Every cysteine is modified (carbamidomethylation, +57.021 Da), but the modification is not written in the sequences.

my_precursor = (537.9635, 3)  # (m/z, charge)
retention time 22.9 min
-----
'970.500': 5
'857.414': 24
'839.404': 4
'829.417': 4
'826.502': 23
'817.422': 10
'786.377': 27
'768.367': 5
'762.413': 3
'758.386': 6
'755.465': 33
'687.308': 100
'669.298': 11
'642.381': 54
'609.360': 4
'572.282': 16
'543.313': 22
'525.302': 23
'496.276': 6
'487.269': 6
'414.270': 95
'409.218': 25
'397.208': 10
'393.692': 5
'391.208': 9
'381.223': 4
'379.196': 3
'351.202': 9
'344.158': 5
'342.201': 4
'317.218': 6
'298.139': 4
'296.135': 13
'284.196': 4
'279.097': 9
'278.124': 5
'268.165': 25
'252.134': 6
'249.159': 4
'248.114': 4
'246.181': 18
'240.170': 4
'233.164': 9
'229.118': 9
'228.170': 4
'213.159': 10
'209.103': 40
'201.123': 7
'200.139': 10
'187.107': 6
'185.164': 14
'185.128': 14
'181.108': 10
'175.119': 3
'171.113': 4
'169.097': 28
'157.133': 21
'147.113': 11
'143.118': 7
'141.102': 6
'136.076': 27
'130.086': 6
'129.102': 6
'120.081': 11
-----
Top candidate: HASLYDVALVEPAVK 99%
Mods: none
Formula: C74H118N18O22
Intensity explained: 89%
Backbone bonds with an ion: 13 of 14
Source protein: FAD-dependent pyridine nucleotide-disulfide oxidoreductase (TEPIRE1_1469, F4LUX7)
Residues: 86-100
Taxon: Tepidanaerobacter acetatoxydans
Residues the ladder does not order: H1-A2
Interpreted peaks: 129.10 -> y1-H2O | 130.09 -> y1-NH3 | 136.08 -> imm(Y) | 141.10 -> PA-CO internal | 143.12 -> VA-CO internal | 147.11 -> y1 | 157.13 -> AL-CO internal | 169.10 -> PA internal | 171.11 -> VA internal | 181.11 -> a2 | 185.13 -> AL internal | 185.16 -> LV-CO internal | 201.12 -> SL internal | 209.10 -> b2 | 213.16 -> LV internal | 228.17 -> y2-H2O | 229.12 -> VE internal | 246.18 -> y2 | 268.17 -> PAV internal | 278.12 -> b3-H2O | 279.10 -> YD internal | 284.20 -> VAL internal | 296.14 -> b3 | 298.14 -> EPA internal | 317.22 -> y3 | 342.20 -> LVE internal | 344.16 -> b6 2+ | 381.22 -> a4 | 391.21 -> b4-H2O | 393.69 -> b7 2+ | 397.21 -> VEPA internal | 409.22 -> b4 | 414.27 -> y4 | 525.30 -> y5-H2O | 543.31 -> y5 | 572.28 -> b5 | 642.38 -> y6 | 669.30 -> b6-H2O | 687.31 -> b6 | 755.47 -> y7 | 758.39 -> a7 | 768.37 -> b7-H2O | 786.38 -> b7 | 826.50 -> y8 | 829.42 -> a8 | 839.40 -> b8-H2O | 857.41 -> b8 | 970.50 -> b9

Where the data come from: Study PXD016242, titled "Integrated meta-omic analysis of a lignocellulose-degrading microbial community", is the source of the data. The peptides come from proteins digested with trypsin. The instrument was Q Exactive, and the fragmentation method was HCD.